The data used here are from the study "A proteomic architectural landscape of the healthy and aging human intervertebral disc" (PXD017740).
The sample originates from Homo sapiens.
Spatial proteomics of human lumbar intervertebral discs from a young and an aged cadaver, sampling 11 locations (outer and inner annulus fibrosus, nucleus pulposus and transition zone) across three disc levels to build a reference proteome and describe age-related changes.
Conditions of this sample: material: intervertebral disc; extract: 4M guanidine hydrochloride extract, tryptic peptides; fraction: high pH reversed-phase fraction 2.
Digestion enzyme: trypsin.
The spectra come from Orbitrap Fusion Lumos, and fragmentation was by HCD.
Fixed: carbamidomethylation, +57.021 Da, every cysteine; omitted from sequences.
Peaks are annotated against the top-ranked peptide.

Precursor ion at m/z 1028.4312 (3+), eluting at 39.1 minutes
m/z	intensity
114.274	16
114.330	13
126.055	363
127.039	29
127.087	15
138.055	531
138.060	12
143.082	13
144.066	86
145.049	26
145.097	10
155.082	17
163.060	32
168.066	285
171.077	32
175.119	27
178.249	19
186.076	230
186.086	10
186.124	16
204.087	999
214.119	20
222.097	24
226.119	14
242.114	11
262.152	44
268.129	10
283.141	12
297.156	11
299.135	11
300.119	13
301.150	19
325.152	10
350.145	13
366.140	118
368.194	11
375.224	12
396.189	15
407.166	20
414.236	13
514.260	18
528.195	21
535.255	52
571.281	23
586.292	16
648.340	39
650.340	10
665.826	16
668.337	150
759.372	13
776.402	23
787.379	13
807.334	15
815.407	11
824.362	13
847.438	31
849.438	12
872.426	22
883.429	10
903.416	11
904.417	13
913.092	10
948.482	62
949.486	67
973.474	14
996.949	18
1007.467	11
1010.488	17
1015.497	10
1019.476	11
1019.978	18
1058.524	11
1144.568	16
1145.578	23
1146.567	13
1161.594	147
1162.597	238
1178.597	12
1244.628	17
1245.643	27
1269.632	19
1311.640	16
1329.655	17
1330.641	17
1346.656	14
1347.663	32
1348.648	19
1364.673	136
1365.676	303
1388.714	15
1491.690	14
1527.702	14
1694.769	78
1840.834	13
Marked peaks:
mz,ion
175.119,y(1)
262.152,y(2)
571.281,y(5)
668.337,y(6)
815.407,y(7)
872.426,y(8)
973.474,y(9)
824.362,b(7)
807.334,b(7)-NH3
138.055,HexNAc fragment
144.066,HexNAc fragment
168.066,HexNAc-2H2O
186.076,HexNAc-H2O
204.087,HexNAc
366.140,HexHexNAc
528.195,Hex2HexNAc
1491.690,Y0
1694.769,Y1
1840.834,Y1+Fuc
300.119,int PDS
Putative IDs: {"FENQTGFPPPDSR carrying about 1591 Da of N-glycan of unsettled composition, taking the precursor as the M+1 isotope peak": 0.90}